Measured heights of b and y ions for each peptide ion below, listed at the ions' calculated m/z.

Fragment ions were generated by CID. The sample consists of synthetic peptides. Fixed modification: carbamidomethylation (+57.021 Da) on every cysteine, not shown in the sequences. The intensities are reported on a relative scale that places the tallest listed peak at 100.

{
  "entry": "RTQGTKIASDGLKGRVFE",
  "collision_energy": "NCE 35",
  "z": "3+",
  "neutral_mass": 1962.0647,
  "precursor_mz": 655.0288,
  "Mz": [258.156,275.653,295.129,336.693,368.211,386.215,393.235,394.197,424.753,428.754,443.236,453.264,472.270,510.777,529.783,544.284,550.298,554.293,558.294,589.812,607.320,614.836,646.354,672.379,678.883,707.394,710.401,735.415,760.925,785.463,789.436,834.979,848.499,853.465,856.500,903.989,905.520,908.513,943.532,1020.547,1058.559,1107.579,1115.580,1178.616,1228.664,1291.700],
  "ab": [4,2,6,2,13,7,16,2,3,11,5,100,5,13,52,20,6,21,5,26,97,8,21,29,25,3,4,61,2,26,3,12,12,3,15,7,66,38,7,16,52,18,2,12,3,2],
  "annotation": ["b2","y4++","y2","b6++","y6++","b3","b7++","y3","y7++","b8++","b4","y8++","b9++","y9++","b10++","b5","y4","y10++","b11++","y11++","y5","b12++","y12++","b6","b13++","b14++","y13++","y6","y14++","b7","y15++","b16++","y7","y16++","b8","y17++","y8","b17++","b9","y9","b10","y10","b11","y11","b12","y12"]
}

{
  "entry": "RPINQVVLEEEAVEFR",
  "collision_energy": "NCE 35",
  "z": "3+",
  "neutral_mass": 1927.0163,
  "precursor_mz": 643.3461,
  "Mz": [226.119,241.148,305.177,322.187,354.711,367.245,404.245,440.214,451.230,460.787,504.735,525.309,550.298,561.277,589.830,609.347,610.812,621.336,654.351,689.870,708.415,739.404,750.378,803.925,807.484,877.460,879.421,920.568,1008.463,1049.610,1121.547,1178.653,1220.616],
  "ab": [2,2,1,39,5,2,15,5,72,21,5,27,57,12,25,9,8,38,24,100,11,94,21,80,17,26,15,9,14,5,7,2,2],
  "annotation": ["y3++","b4++","b5++","y2","b6++","b3","b7++","y7++","y3","b8++","y8++","b9++","y4","y9++","b10++","b5","y10++","y5","b11++","b12++","b6","b13++","y6","b14++","b7","b15++","y7","b8","y8","b9","y9","b10","y10"]
}

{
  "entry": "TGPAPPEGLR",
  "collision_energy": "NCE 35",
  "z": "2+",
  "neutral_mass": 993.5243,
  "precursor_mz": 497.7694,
  "Mz": [256.129,327.166,334.690,345.224,418.735,424.219,447.246,571.320,650.314,668.373,739.410,820.420,836.462],
  "ab": [9,31,16,2,100,2,5,4,1,83,4,1,2],
  "annotation": ["b3","b4","y6++","y3","y8++","b5","y9++","y5","b7","y6","y7","b9","y8"]
}

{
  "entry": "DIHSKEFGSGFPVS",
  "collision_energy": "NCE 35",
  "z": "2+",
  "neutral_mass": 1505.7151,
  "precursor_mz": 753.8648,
  "Mz": [302.171,366.177,429.211,449.239,453.209,506.261,571.280,581.304,593.293,603.283,639.809,650.314,651.809,696.351,701.344,710.347,797.383,857.415,914.437,926.425,1001.469,1054.520,1058.490,1141.552,1205.559],
  "ab": [29,6,1,3,4,3,3,5,5,11,40,10,16,29,100,8,5,14,9,4,10,6,6,16,75],
  "annotation": ["y3","b3","b7++","y4","b4","y5","y11++","b5","y6","b11++","y12++","y7","b12++","y13++","b13++","b6","y8","b7","b8","y9","b9","y10","b10","y11","b11"]
}

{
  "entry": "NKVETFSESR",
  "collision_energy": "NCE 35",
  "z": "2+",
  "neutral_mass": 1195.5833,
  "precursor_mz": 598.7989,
  "Mz": [262.151,342.214,391.194,471.256,478.226,541.777,572.304,625.294,719.372,726.342,806.404,855.384,935.447,954.453,1022.479],
  "ab": [15,22,3,21,20,27,8,17,10,39,3,100,10,7,1],
  "annotation": ["y2","b3","y3","b4","y4","y9++","b5","y5","b6","y6","b7","y7","b8","y8","b9"]
}

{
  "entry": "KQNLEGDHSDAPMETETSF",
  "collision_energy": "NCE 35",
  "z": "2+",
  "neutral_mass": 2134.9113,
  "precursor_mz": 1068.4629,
  "Mz": [354.166,483.209,484.288,584.256,598.271,613.330,670.352,712.317,713.299,776.838,785.379,826.823,827.362,844.339,883.365,891.884,922.438,940.386,941.392,942.407,985.923,1004.415,1009.470,1012.429,1124.497,1127.456,1195.534,1214.488,1292.587,1351.547,1423.627,1466.574,1523.595,1552.670,1652.638,1653.717,1765.722,1782.760,1879.765],
  "ab": [1,1,2,4,1,8,1,5,3,15,23,1,15,2,11,37,21,4,60,48,39,5,12,34,54,2,100,5,3,22,17,3,17,27,4,6,3,3,4],
  "annotation": ["y3","y4","b4","y5","b11++","b5","b6","b13++","y6","b14++","b7","y15++","b15++","y7","y16++","b16++","b8","y17++","y8","b17++","b18++","y18++","b9","y9","b10","y10","b11","y11","b12","y12","b13","y13","y14","b14","y15","b15","y16","b16","y17"]
}